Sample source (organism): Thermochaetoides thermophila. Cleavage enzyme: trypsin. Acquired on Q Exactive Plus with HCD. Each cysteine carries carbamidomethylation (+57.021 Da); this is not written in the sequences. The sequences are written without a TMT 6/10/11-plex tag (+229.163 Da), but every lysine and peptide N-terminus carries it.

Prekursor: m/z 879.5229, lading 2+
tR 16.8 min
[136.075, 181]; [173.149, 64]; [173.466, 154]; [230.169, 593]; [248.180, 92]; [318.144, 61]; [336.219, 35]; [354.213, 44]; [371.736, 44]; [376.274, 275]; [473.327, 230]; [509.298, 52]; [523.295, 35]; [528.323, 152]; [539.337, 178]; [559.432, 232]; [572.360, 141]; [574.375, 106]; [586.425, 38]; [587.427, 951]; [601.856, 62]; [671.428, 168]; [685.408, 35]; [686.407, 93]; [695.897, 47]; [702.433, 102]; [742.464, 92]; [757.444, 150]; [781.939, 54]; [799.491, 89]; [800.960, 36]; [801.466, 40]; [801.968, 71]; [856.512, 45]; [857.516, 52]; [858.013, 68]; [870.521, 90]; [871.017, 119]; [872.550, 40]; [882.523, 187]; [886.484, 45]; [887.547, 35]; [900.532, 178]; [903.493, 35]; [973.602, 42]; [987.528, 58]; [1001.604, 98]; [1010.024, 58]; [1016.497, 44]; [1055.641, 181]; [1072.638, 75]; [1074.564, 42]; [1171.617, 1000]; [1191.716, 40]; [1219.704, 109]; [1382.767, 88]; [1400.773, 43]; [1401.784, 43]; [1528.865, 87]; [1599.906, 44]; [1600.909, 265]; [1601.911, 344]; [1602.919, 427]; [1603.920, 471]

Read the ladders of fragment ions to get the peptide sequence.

The precursor's neutral mass is 1757.031 Da, given m/z 879.5229 and charge 2+.

y ladder, starting at 19.018 for water plus a proton, read from the C-terminus:
y1 376.274: +357.256 = K(+229.16)
y2 539.337: +163.063 = Y
y3 686.407: +147.070 = F
y4 757.444: +71.037 = A
y5 886.484: +129.040 = E
y6 987.528: +101.044 = T
y7 1074.564: +87.036 = S
y8 1171.617: +97.053 = P
Gap between the last y ion and the whole peptide (MH+): 586.42 = K(+229.16) with the terminal +229.16

b fragments, read from the N-terminus, starting with one proton (1.007):
b1 587.427: +586.420 = K(+229.16) with the terminal +229.16
b? 872.550: +285.123 = a stretch of undetermined residues
b? 1001.604: +129.054 = E
b? 1072.638: +71.034 = A
b? 1219.704: +147.066 = F
b? 1382.767: +163.063 = Y
From the last b ion to the whole peptide (MH+, less water): 357.26 = K(+229.16)

Assigned peptide KPSTEAFYK, theoretical mass 1757.033 Da.

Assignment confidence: confident, 99%
Identified fragments:
136.075: imm(Y)
230.169: whole tag
376.274: y_1+
539.337: y_2+
559.432: a_1+
587.427: b_1+
686.407: y_3+
757.444: y_4+
870.521: precursor-H2O++
871.017: precursor-H2O++ 13C
872.550: b_4+
886.484: y_5+
973.602: a_5+
987.528: y_6+
1001.604: b_5+
1072.638: b_6+
1074.564: y_7+
1171.617: y_8+
1191.716: a_7+
1219.704: b_7+
1382.767: b_8+